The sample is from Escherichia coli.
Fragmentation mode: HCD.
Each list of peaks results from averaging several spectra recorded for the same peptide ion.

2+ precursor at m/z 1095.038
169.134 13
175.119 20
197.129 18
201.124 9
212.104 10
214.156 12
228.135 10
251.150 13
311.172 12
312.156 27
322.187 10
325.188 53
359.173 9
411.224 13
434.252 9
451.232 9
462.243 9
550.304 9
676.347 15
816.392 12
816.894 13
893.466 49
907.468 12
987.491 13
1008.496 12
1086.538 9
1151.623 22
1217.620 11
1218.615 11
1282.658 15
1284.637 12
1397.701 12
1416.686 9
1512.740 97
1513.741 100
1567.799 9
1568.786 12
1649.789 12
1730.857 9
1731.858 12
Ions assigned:
m/z 175.119: y1 +R
m/z 1151.623: y11
m/z 1282.658: y12 +M
m/z 1397.701: y13 +D
m/z 1567.799: y15 +GI
m/z 1730.857: y16 +Y
m/z 1731.858: b16-H2O
m/z 1086.538: prec-NH3++
m/z 1568.786: y15 isotope
Match: FPN(deam)VYGIDMPSATELIAHGR, strong
Intensity explained: 16% | Protein's organism: Escherichia coli